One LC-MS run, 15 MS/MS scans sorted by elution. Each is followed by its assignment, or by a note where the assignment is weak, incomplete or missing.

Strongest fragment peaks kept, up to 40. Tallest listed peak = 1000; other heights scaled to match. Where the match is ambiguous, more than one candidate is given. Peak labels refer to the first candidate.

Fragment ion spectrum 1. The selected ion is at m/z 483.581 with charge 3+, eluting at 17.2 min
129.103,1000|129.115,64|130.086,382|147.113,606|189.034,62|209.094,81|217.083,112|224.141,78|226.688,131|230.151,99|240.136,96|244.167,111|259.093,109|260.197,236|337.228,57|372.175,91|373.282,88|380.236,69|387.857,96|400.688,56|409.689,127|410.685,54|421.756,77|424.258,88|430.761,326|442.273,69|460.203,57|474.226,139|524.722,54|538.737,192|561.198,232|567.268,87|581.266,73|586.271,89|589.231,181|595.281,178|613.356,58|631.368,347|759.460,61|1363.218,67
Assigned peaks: {"147.113": "y1", "260.197": "y2", "373.282": "y3", "631.368": "y5", "759.460": "y6", "380.236": "y6^2+", "430.761": "y7^2+", "589.231": "b5", "409.689": "b7^2+", "538.737": "b9^2+", "595.281": "b10^2+", "129.103": "y1-H2O", "130.086": "y1-NH3", "613.356": "y5-H2O", "421.756": "y7-H2O^2+", "400.688": "b7-H2O^2+", "586.271": "b10-H2O^2+", "217.083": "DT internal", "230.151": "TK internal", "259.093": "EE internal", "372.175": "EEI internal"}
Putative IDs:
1. M[Oxidation]S[Dehydrated]EKDTKEEILK 0.35
2. M[Oxidation]SEKD[Dehydrated]TKEEILK 0.30
3. M[Oxidation]SE[Dehydrated]KDTKEEILK 0.20
4. M[Oxidation]SEKDT[Dehydrated]KEEILK 0.10
Localization is not certain.

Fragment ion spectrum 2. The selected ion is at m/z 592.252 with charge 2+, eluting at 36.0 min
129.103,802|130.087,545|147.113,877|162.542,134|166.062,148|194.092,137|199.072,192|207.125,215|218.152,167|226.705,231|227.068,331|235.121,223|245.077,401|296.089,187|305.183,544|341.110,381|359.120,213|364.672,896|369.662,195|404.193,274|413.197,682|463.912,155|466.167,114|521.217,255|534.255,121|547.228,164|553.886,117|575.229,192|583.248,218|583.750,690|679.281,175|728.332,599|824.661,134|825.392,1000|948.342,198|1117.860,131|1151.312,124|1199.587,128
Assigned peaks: {"147.113": "y1", "218.152": "y2", "305.183": "y3", "534.255": "y5", "728.332": "y7", "364.672": "y7^2+", "825.392": "y8", "413.197": "y8^2+", "245.077": "b2", "359.120": "b3", "129.103": "y1-H2O", "130.087": "y1-NH3", "404.193": "y8-H2O^2+", "227.068": "b2-H2O", "341.110": "b3-H2O", "575.229": "b5-H2O", "948.342": "b9-H2O", "583.248": "p-H2O^2+", "583.750": "p-NH3^2+", "207.125": "PH-CO internal", "235.121": "PH internal"}
Putative IDs:
1. EDNPHGNDSAK 0.99

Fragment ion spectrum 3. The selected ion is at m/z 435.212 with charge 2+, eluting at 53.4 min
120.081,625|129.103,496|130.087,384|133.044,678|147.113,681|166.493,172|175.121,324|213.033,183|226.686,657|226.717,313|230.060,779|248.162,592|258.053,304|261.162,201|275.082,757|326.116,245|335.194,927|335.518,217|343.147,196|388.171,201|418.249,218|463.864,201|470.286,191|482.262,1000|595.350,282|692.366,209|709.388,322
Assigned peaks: {"147.113": "y1", "248.162": "y2", "335.194": "y3", "482.262": "y4", "595.350": "y5", "709.388": "y6", "275.082": "b2", "388.171": "b3", "129.103": "y1-H2O", "130.087": "y1-NH3", "692.366": "y6-NH3", "258.053": "b2-NH3", "133.044": "a1", "261.162": "IF internal", "120.081": "F immonium"}
Putative IDs:
1. C[Carbamidomethyl]NIFSTK 0.99

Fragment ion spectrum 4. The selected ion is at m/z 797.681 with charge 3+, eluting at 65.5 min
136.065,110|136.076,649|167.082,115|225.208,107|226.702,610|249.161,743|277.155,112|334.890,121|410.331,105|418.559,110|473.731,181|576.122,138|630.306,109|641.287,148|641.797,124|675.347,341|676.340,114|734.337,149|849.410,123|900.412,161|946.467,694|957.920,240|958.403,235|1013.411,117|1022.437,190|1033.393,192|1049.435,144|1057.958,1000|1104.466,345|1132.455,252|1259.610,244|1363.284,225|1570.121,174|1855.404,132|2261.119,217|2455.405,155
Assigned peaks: none made
Putative IDs: no peptide assigned

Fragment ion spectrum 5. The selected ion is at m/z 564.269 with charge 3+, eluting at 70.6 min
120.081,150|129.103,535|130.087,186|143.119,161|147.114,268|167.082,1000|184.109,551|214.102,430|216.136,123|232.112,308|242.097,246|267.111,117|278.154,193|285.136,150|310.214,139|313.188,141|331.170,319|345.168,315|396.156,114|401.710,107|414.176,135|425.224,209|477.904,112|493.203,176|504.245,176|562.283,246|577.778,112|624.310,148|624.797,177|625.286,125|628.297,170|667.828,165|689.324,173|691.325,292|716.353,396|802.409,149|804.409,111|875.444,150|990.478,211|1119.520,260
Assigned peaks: {"147.114": "y1", "278.154": "y2", "425.224": "y3", "562.283": "y4", "691.325": "y5", "804.409": "y6", "875.444": "y7", "990.478": "y8", "1119.520": "y9", "624.310": "y10^2+", "667.828": "y11^2+", "716.353": "y12^2+", "477.904": "y12^3+", "129.103": "y1-H2O", "130.087": "y1-NH3", "242.097": "b2-H2O", "624.797": "b11-H2O^2+", "625.286": "b11-NH3^2+", "232.112": "a2", "216.136": "SK internal", "267.111": "EH internal", "285.136": "HF internal", "313.188": "PSK internal", "414.176": "EHF internal", "628.297": "PSKEDA internal", "120.081": "F immonium"}
Putative IDs:
1. QMPSKEDAIEHFMK 0.99

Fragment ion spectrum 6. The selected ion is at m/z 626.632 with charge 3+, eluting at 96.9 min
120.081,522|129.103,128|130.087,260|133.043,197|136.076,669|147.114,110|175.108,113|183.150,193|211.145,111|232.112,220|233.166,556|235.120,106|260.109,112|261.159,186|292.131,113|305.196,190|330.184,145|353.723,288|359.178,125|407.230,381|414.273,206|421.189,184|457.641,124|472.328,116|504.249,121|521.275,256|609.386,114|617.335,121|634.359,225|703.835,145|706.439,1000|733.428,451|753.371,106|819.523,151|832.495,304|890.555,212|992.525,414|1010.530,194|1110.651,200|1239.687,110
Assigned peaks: {"147.114": "y1", "414.273": "y4", "129.103": "y1-H2O", "130.087": "y1-NH3", "609.386": "y6-NH3", "305.196": "y6-NH3^2+"}
Putative IDs:
1. ATNESEDEIPQLVPIGK with a calcium ion in place of two protons (+37.947 Da) (unlocalised) 0.40

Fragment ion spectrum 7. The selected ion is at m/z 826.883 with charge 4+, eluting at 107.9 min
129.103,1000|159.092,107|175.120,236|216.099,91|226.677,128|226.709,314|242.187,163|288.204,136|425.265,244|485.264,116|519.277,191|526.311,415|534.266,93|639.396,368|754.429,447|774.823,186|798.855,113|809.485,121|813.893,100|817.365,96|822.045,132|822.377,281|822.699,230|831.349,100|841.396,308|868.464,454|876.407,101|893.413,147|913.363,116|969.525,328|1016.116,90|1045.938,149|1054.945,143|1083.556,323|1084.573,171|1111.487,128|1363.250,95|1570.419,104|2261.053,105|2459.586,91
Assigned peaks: {"175.120": "y1", "288.204": "y2", "425.265": "y3", "526.311": "y4", "639.396": "y5", "754.429": "y6", "868.464": "y7", "969.525": "y8", "485.264": "y8^2+", "1083.556": "y9", "822.045": "y21^3+", "242.187": "b2", "841.396": "b7", "774.823": "b12^2+", "1054.945": "b18^2+", "1111.487": "b19^2+", "813.893": "y15-NH3^2+", "1045.938": "b18-H2O^2+", "822.377": "p-H2O^4+", "216.099": "NT internal", "159.092": "W immonium"}
Putative IDs:
1. IKEEEPDPEEWQLSGDSTLNTNDLTHLR with a potassium ion in place of a proton (+37.956 Da) (unlocalised) 0.90

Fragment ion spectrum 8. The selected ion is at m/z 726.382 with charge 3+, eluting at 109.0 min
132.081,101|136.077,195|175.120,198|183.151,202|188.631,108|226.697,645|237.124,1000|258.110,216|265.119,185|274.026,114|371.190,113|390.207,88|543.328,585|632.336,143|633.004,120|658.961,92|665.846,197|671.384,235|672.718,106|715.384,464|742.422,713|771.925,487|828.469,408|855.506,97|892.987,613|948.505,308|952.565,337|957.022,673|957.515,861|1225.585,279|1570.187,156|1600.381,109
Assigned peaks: none made
Putative IDs: no reliable match

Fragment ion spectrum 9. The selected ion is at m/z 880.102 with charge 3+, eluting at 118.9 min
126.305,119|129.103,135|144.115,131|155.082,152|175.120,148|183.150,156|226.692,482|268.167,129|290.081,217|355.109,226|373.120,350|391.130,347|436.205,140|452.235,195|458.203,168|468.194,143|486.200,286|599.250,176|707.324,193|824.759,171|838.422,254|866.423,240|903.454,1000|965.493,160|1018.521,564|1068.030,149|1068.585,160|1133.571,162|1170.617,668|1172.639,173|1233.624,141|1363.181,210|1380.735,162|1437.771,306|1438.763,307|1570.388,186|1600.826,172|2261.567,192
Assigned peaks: {"175.120": "y1", "707.324": "y5", "903.454": "y7", "452.235": "y7^2+", "1170.617": "y10", "1380.735": "y12", "1437.771": "y13", "1600.826": "y14", "1018.521": "y18^2+", "1068.030": "y19^2+", "290.081": "b2", "391.130": "b3", "373.120": "b3-H2O", "486.200": "b4-H2O", "155.082": "GP internal", "268.167": "GPI internal", "1438.763": "y13 isotope"}
Putative IDs:
1. EC[Carbamidomethyl]TIVPSNHYGPIPGIPVGTM[Carbamidomethyl]WR 0.70

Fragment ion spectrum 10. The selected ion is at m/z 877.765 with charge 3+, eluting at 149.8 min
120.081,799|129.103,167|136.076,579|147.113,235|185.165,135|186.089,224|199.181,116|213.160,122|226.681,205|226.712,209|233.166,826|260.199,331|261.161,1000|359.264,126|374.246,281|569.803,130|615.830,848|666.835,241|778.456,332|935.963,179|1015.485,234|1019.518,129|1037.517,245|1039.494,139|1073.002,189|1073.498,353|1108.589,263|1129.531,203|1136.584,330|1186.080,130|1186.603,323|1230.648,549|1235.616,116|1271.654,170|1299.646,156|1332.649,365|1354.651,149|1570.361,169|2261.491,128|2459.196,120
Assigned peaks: {"147.113": "y1", "260.199": "y2", "359.264": "y3", "1019.518": "y9", "1235.616": "y11", "1332.649": "y12", "666.835": "y12^2+", "1073.002": "y19^2+", "1129.531": "y20^2+", "1186.080": "y21^2+", "261.161": "b2", "374.246": "b3", "1037.517": "b9", "1136.584": "b10", "1299.646": "b11", "129.103": "y1-H2O", "233.166": "a2", "1108.589": "a10", "1271.654": "a11", "185.165": "IV-CO internal", "213.160": "IV internal", "120.081": "F immonium", "136.076": "Y immonium", "1073.498": "y19^2+ isotope"}
Putative IDs:
1. IFLIDC[Carbamidomethyl]PGVVYPSEDSETDIVLK + a sodium ion in place of a proton (+21.982 Da) (site open) 0.90

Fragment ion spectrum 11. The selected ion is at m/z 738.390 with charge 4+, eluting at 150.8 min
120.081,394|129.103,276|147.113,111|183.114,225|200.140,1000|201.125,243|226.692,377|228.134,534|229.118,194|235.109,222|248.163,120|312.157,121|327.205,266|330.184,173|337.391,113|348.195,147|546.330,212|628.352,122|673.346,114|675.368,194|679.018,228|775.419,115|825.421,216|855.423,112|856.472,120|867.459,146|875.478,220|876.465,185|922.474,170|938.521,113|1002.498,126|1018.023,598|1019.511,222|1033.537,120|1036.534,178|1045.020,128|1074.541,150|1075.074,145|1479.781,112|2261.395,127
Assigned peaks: {"147.113": "y1", "248.163": "y2", "546.330": "y5", "675.368": "y6", "875.478": "y8", "1033.537": "y10", "1479.781": "y14", "1018.023": "y20^2+", "679.018": "y20^3+", "1074.541": "y21^2+", "228.134": "b2", "327.205": "b3", "129.103": "y1-H2O", "200.140": "a2", "183.114": "LS-H2O internal", "201.125": "LS internal", "229.118": "VE internal", "235.109": "SF internal", "330.184": "LSF-H2O internal", "348.195": "LSF internal", "120.081": "F immonium"}
Putative IDs:
1. NLVELSFLPGDTGKPDVLSASLEGQLTK plus a sodium ion in place of a proton (+21.982 Da), site not determined 0.40

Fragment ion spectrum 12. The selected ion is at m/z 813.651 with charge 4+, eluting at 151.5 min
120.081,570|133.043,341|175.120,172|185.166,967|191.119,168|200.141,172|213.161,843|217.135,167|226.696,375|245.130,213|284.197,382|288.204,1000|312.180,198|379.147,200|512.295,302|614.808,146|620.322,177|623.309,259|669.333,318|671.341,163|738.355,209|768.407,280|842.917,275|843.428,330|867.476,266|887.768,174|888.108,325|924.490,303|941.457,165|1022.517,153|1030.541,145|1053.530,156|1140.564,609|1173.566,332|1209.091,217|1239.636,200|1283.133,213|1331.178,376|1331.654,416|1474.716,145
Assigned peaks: {"175.120": "y1", "288.204": "y2", "669.333": "y5", "768.407": "y6", "867.476": "y7", "924.490": "y8", "1053.530": "y9", "1140.564": "y10", "1239.636": "y11", "620.322": "y11^2+", "1022.517": "y19^2+", "1173.566": "y22^2+", "1209.091": "y23^2+", "887.768": "y25^3+", "213.161": "b2", "284.197": "b3", "185.166": "a2", "217.135": "PF-CO internal", "245.130": "PF internal", "379.147": "AFC[Carbamidomethyl] internal", "120.081": "F immonium", "133.043": "C(cam) immonium", "888.108": "y25^3+ isotope"}
Putative IDs:
1. LVAFC[Carbamidomethyl]PFASSQVALENANAVSEGVVHEDLR, carrying a sodium ion in place of a proton (+21.982 Da) at an undetermined site 0.90

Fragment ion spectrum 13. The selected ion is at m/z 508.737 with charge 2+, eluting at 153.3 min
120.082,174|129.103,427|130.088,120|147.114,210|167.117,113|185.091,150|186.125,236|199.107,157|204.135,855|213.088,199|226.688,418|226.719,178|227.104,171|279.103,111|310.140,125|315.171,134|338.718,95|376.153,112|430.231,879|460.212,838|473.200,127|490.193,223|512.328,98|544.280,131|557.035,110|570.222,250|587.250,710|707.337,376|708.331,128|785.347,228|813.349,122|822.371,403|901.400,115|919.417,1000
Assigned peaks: {"147.114": "y1", "204.135": "y2", "430.231": "y4", "544.280": "y5", "707.337": "y6", "822.371": "y7", "919.417": "y8", "460.212": "y8^2+", "310.140": "b3", "473.200": "b4", "587.250": "b5", "813.349": "b7", "129.103": "y1-H2O", "130.088": "y1-NH3", "186.125": "y2-H2O", "315.171": "y3-H2O", "901.400": "y8-H2O", "570.222": "b5-NH3", "167.117": "a2", "785.347": "a7", "185.091": "PD-CO internal", "199.107": "PE-CO internal", "213.088": "PD internal", "227.104": "PE internal", "376.153": "PDY internal", "490.193": "PDYN internal"}
Putative IDs:
1. PPDYNPEGK 0.99

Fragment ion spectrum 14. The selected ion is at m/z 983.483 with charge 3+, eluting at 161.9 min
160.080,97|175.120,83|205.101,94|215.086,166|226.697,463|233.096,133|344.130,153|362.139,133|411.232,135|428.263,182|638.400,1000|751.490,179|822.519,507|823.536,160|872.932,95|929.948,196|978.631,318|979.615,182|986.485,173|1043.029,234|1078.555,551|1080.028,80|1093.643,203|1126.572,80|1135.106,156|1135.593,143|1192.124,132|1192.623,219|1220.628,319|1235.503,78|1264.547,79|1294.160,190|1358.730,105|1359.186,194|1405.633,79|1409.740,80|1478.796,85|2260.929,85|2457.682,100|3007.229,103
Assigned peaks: {"175.120": "y1", "428.263": "y4", "638.400": "y6", "751.490": "y7", "822.519": "y8", "1093.643": "y11", "1478.796": "y15", "929.948": "y18^2+", "986.485": "y19^2+", "1043.029": "y20^2+", "1078.555": "y21^2+", "1135.106": "y22^2+", "1192.124": "y23^2+", "1220.628": "y24^2+", "1294.160": "y25^2+", "233.096": "b2", "362.139": "b3", "411.232": "y4-NH3", "1126.572": "y22-NH3^2+", "215.086": "b2-H2O", "344.130": "b3-H2O", "205.101": "a2", "1192.623": "y23^2+ isotope"}
Putative IDs:
1. MTEFGNLALIDQDAGQEDGVAIPLPGVR + a sodium ion in place of a proton (+21.982 Da) (site open) 0.90

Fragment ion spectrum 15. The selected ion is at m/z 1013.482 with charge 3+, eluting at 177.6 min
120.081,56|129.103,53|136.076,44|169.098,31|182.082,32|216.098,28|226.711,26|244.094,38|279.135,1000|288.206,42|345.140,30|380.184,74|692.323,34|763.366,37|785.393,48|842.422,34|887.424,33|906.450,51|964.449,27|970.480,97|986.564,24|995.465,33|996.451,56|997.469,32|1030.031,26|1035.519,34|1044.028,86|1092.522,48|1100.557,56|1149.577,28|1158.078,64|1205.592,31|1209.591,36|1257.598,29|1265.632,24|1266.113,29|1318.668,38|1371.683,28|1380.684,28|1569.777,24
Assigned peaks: {"182.082": "y1", "279.135": "y2", "380.184": "y3", "692.323": "b6", "763.366": "b7", "964.449": "b9", "1092.522": "b10", "1205.592": "b11", "1318.668": "b12", "1569.777": "b14", "785.393": "b14^2+", "906.450": "b16^2+", "970.480": "b17^2+", "1044.028": "b18^2+", "1100.557": "b19^2+", "1158.078": "b20^2+", "1265.632": "b22^2+", "1380.684": "b24^2+", "1035.519": "b18-NH3^2+", "1149.577": "b20-NH3^2+", "1371.683": "b24-H2O^2+", "216.098": "TN internal", "244.094": "NE internal", "345.140": "TNE internal", "120.081": "F immonium", "136.076": "Y immonium"}
Putative IDs:
1. KASFEEASNQLINHIEQFLDTNETPY 0.99

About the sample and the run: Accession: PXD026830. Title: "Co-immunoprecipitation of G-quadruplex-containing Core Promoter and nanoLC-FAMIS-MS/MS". organism=Homo sapiens. The study asks how G-quadruplex structures in core promoter DNA influence transcription by identifying nuclear proteins that bind a biotin-labeled G4-forming core promoter DNA. Pull-downs with HEK293T nuclear extract were done with or without the G4-stabilizing ligand TMPyP4 (20 µM). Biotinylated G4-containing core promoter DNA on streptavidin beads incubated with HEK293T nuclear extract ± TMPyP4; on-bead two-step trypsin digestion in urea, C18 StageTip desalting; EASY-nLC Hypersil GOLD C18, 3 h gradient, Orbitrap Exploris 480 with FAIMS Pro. Recorded for this sample: strain: HEK293T; material: nuclear extract; extract: pull-down with biotinylated G4-containing core promoter DNA; treatment: vehicle (DMSO). The peptides result from digestion with trypsin. Mass spectrometer Orbitrap Exploris 480, fragmentation HCD.